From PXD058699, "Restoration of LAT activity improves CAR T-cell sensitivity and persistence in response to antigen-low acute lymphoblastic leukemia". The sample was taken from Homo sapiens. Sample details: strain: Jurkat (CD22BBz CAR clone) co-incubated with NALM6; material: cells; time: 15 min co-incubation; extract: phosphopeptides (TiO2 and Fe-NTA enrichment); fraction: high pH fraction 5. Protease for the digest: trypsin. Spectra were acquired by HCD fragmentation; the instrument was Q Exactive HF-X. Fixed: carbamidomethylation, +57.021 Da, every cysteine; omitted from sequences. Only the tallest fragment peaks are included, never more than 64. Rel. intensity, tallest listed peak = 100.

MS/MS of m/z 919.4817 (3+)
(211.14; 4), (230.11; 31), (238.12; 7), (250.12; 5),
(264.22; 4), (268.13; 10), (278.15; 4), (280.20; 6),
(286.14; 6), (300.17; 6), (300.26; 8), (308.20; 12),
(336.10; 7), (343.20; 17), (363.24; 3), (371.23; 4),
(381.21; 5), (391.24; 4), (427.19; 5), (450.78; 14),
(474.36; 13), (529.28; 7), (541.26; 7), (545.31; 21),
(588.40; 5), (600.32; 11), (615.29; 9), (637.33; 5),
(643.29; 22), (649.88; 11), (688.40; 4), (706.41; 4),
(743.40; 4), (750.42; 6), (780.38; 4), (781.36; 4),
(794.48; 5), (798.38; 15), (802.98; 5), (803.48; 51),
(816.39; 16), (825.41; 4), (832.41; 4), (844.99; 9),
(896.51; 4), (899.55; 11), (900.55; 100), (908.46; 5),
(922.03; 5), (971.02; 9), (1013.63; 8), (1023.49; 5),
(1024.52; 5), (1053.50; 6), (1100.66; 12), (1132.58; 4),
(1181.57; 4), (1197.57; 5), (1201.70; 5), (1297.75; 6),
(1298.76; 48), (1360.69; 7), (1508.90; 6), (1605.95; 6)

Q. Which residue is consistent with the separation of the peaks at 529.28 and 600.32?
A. The spacing of 71.04 matches alanine (A), whose residue mass is 71.04.

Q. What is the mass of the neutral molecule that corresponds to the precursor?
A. Subtract 1.00728 from the m/z and multiply the result by 3: 2755.423 Da.

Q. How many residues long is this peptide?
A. It contains 25 residues.

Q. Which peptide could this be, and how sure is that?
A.
  TQLWASEPGT[Phospho]PPLPTSLPSQNPILK[Label:2H(4)] - 99%

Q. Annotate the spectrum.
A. 264.22 [y2+], 474.36 [y4+], 588.40 [y5+], 803.48 [y7+], 900.55 [y8+], 450.78 [y8++], 1013.63 [y9+], 1100.66 [y10+], 1201.70 [y11+], 1298.76 [y12+], 649.88 [y12++], 1508.90 [y14+], 1605.95 [y15+], 971.02 [y18++], 230.11 [b2+], 343.20 [b3+], 529.28 [b4+], 600.32 [b5+], 816.39 [b7+], 794.48 [y15-H2O++], 844.99 [y16-H3PO4++], 922.03 [y18-H3PO4++], 798.38 [b7-H2O+], 1053.50 [b10-H3PO4+], 1360.69 [b13-H3PO4+], 211.14 [int PL], 268.13 [int PTS-H2O], 286.14 [int PTS], 300.17 [int LW], 308.20 [int PPL], 336.10 [int PGT[Phospho]], 427.19 [int PSQN], 637.33 [int PSQNPI], 643.29 [int PGT[Phospho]PPL]

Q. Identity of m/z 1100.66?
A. m/z 1100.66 is identified as y10+, representing the last 10 residues (SLPSQNPILK), charge 1+.

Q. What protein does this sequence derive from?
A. Serrate RNA effector molecule homolog (SRRT, Q9BXP5), residues 535 to 559.